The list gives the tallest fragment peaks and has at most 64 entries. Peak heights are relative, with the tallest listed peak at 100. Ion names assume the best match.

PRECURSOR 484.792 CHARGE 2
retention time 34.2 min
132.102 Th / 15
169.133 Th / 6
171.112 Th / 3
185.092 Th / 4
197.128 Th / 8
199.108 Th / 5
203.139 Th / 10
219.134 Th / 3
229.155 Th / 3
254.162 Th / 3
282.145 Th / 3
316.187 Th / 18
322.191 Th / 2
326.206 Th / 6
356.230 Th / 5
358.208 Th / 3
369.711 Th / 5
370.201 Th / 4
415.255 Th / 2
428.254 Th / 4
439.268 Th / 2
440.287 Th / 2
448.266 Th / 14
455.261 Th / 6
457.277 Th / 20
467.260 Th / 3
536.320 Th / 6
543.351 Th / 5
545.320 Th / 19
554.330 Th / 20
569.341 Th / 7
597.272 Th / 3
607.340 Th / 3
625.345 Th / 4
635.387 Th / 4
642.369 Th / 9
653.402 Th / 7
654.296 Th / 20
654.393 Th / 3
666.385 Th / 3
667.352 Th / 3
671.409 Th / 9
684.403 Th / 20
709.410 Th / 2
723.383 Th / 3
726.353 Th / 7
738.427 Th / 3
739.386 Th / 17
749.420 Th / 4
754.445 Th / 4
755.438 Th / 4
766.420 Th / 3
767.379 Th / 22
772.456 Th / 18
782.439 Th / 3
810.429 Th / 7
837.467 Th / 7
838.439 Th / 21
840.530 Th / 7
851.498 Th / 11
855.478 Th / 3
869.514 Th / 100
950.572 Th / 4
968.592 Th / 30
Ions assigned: 132.102 y1 +L; 219.134 y2 +S; 316.187 y3 +P; 415.255 y4 +V; 543.351 y5 +K; 671.409 y6 +Q; 772.456 y7 +T; 869.514 y8 +P; 197.128 b2 +VP; 554.330 b5 +TQK; 653.402 b6 +V; 754.445 y7-H2O; 851.498 y8-H2O; 536.320 b5-H2O; 635.387 b6-H2O; 169.133 a2; 171.112 internal PT-CO; 185.092 internal PS; 199.108 internal PT; 356.230 internal QKV; 358.208 internal TQK; 455.261 internal PTQK; 457.277 internal TQKV
Potential peptides:
* VPTQKVPSL (confidence 99%)
Modified residues: none
Formula: C44H77N11O13
Monoisotopic mass: 967.5702 Da
Intensity explained: 48%
Bonds covered: 8 of 8
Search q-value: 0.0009
From protein: Transcription factor AP-4 (TFAP4, Q01664)
Position in protein: 6-14
Order taken from the database: none

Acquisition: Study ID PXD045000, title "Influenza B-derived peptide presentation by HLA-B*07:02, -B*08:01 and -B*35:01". In terms of species, the sample is from Homo sapiens. Conditions of this sample: strain: C1R.B*07:02; material: B-lymphoblastoid cells; genotype: transfected with HLA-B*07:02; treatment: uninfected; extract: HLA class I peptides immunopurified with W6/32 antibody; fraction: pool 4. A protease was not used on the sample before the peptides were measured. Instrument | Q Exactive.